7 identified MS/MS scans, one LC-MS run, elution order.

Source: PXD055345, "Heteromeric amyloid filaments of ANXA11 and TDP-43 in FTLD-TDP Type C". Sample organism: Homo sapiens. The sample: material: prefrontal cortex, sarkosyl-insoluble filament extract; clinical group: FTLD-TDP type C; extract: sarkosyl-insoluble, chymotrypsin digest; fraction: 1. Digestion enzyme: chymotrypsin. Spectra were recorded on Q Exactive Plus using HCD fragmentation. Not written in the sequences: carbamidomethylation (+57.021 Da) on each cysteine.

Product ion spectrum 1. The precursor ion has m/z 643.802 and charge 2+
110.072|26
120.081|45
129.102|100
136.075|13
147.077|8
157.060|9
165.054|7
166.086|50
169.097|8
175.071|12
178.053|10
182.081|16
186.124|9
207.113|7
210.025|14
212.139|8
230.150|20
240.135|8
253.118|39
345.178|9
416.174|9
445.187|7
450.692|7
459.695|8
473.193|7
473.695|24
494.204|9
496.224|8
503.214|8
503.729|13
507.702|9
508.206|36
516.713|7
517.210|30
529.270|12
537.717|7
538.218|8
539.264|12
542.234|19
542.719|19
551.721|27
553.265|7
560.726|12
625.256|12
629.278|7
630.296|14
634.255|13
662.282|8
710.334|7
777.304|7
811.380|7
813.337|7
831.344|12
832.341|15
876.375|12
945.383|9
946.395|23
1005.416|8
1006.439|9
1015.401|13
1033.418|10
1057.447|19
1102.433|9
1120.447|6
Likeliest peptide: TKDMTGKEDVY
Conf.: 0.90
Fragment assignments:
  182.081 y1 +Y
  710.334 y6
  811.380 y7 +T
  1057.447 y9 +DM
  230.150 b2 +TK
  345.178 b3 +D
  1006.439 b9
  503.729 b9 2+
  553.265 b10 2+ +V
  212.139 b2-H2O
  136.075 immonium Y

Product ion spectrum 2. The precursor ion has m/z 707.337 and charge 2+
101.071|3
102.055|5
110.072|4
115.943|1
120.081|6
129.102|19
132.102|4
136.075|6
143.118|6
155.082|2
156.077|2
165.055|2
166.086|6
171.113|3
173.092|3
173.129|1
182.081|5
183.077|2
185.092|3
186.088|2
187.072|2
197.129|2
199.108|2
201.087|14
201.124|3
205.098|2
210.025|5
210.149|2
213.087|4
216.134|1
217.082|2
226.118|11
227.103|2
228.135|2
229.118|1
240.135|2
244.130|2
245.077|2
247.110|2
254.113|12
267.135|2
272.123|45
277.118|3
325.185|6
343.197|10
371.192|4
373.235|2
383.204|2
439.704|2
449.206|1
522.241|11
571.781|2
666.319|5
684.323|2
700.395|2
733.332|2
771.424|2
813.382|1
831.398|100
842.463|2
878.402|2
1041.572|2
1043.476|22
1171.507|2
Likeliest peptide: EAAVPDPREPGEF
Conf.: 0.99
Fragment assignments:
  166.086 y1 +F
  449.206 y4 +PGE
  831.398 y7 +PRE
  1043.476 y9 +PD
  522.241 y9 2+
  571.781 y10 2+ +V
  201.087 b2 +EA
  272.123 b3 +A
  371.192 b4 +V
  277.118 y2-H2O
  813.382 y7-H2O
  183.077 b2-H2O
  254.113 b3-H2O
  102.055 a1
  173.092 a2
  244.130 a3
  343.197 a4
  143.118 int(AV-CO)
  155.082 int(PG)
  171.113 int(AV)
  185.092 int(PD-CO)
  187.072 int(GE)
  197.129 int(VP)
  199.108 int(EP-CO)
  213.087 int(PD)
  227.103 int(EP)
  383.204 int(PRE)
  666.319 int(PREPGE)
  120.081 immonium F

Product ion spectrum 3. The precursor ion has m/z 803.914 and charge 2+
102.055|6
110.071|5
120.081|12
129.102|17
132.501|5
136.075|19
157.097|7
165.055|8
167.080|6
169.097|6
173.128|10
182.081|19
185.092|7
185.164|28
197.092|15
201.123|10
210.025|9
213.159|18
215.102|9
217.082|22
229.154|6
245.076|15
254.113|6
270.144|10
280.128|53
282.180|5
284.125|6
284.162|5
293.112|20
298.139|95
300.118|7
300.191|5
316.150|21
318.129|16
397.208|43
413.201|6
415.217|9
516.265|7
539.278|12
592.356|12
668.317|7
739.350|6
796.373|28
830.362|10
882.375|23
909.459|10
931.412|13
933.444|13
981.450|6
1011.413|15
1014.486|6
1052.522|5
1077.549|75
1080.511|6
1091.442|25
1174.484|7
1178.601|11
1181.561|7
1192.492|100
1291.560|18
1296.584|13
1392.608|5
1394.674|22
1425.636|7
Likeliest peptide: LVSETPALGAGCRLY
Conf.: 0.99
Fragment assignments:
  182.081 y1 +Y
  668.317 y5
  739.350 y6 +A
  796.373 y7 +G
  909.459 y8 +L
  1077.549 y10 +PA
  539.278 y10 2+
  1178.601 y11 +T
  1394.674 y13 +SE
  213.159 b2 +LV
  300.191 b3 +S
  282.180 b3-H2O
  185.164 a2
  270.144 int(TPA)
  298.139 int(VSE-H2O)
  300.118 int(SET-H2O)
  316.150 int(VSE)
  318.129 int(SET)
  102.055 immonium E
  136.075 immonium Y

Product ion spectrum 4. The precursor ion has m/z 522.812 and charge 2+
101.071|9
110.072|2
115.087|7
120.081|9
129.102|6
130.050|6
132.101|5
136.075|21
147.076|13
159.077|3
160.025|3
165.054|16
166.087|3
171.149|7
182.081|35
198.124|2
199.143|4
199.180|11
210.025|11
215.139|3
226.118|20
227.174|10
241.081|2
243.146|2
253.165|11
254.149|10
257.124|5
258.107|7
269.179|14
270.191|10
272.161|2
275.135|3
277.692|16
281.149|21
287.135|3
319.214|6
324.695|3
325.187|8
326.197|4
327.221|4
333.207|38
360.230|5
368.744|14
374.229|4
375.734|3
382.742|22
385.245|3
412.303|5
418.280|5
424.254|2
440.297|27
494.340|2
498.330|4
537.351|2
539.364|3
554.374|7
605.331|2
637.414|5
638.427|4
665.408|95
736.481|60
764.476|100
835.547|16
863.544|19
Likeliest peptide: GRLLPQVVY
Conf.: 0.99
Fragment assignments:
  182.081 y1 +Y
  281.149 y2 +V
  605.331 y5 +PQV
  440.297 b4
  537.351 b5 +P
  269.179 b5 2+
  665.408 b6 +Q
  333.207 b6 2+
  764.476 b7 +V
  382.742 b7 2+
  863.544 b8 +V
  324.695 b6-NH3 2+
  374.229 b7-NH3 2+
  412.303 a4
  637.414 a6
  736.481 a7
  835.547 a8
  171.149 int(VV-CO)
  198.124 int(PQ-CO)
  199.143 int(VV)
  199.180 int(LL-CO)
  226.118 int(PQ)
  227.174 int(LL)
  270.191 int(RL)
  325.187 int(PQV)
  424.254 int(PQVV)
  101.071 immonium Q
  136.075 immonium Y

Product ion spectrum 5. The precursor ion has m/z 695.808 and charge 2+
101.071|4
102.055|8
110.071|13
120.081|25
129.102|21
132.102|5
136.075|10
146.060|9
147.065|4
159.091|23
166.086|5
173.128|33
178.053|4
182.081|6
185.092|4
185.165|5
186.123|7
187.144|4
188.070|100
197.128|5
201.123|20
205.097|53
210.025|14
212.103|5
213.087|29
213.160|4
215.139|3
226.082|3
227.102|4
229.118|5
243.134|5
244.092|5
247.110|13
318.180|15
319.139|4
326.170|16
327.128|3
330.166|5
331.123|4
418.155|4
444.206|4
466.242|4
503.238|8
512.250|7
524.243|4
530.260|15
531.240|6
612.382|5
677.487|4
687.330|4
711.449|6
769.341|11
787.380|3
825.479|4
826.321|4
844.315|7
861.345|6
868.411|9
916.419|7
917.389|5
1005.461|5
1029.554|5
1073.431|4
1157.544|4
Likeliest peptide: SIENSTDNPDLW
Conf.: 0.99
Fragment assignments:
  205.097 y1 +W
  318.180 y2 +L
  530.260 y4 +PD
  201.123 b2 +SI
  330.166 b3 +E
  444.206 b4 +N
  531.240 b5 +S
  1073.431 b10
  512.250 y4-H2O
  173.128 a2
  326.170 int(PDL)
  327.128 int(DNP)
  331.123 int(ENS)
  418.155 int(NSTD)
  102.055 immonium E
  159.091 immonium W

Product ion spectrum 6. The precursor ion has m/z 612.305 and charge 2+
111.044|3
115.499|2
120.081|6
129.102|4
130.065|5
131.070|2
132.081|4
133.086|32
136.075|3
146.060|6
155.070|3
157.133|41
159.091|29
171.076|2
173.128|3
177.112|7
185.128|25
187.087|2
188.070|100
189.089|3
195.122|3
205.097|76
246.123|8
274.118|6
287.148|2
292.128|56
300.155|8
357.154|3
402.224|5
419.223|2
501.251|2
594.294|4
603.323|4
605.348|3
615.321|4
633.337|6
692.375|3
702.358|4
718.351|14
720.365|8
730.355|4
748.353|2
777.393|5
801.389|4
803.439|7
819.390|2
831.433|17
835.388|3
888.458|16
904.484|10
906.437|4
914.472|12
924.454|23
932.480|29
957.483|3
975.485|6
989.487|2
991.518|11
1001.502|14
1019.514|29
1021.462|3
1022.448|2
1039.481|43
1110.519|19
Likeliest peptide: LADFRDLTSW
Conf.: 0.99
Fragment assignments:
  205.097 y1 +W
  292.128 y2 +S
  777.393 y6
  924.454 y7 +F
  1039.481 y8 +D
  1110.519 y9 +A
  185.128 b2 +LA
  300.155 b3 +D
  603.323 b5 +FR
  718.351 b6 +D
  831.433 b7 +L
  932.480 b8 +T
  1019.514 b9 +S
  187.087 y1-H2O
  274.118 y2-H2O
  906.437 y7-H2O
  1021.462 y8-H2O
  1022.448 y8-NH3
  914.472 b8-H2O
  1001.502 b9-H2O
  501.251 b9-H2O 2+
  157.133 a2
  803.439 a7
  904.484 a8
  991.518 a9
  120.081 immonium F
  159.091 immonium W

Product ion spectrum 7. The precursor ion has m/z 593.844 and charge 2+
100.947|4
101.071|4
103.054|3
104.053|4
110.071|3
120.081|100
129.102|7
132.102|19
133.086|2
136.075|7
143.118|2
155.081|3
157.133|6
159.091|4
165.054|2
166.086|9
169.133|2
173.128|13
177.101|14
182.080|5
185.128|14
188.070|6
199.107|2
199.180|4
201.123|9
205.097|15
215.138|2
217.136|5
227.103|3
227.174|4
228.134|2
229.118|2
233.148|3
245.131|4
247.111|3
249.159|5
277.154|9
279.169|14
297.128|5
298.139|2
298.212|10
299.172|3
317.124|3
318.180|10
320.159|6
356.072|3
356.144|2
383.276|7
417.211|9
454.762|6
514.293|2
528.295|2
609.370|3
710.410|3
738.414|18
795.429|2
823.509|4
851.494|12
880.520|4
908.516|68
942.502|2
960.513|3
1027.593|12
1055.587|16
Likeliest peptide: ILRPEELGFL
Conf.: 0.99
Fragment assignments:
  132.102 y1 +L
  279.169 y2 +F
  960.513 y8
  227.174 b2 +IL
  383.276 b3 +R
  609.370 b5 +PE
  738.414 b6 +E
  851.494 b7 +L
  908.516 b8 +G
  454.762 b8 2+
  1055.587 b9 +F
  528.295 b9 2+
  318.180 y3-H2O
  942.502 y8-H2O
  199.180 a2
  880.520 a8
  1027.593 a9
  177.101 int(GF-CO)
  199.107 int(PE-CO)
  205.097 int(GF)
  227.103 int(PE)
  356.144 int(PEE)
  120.081 immonium F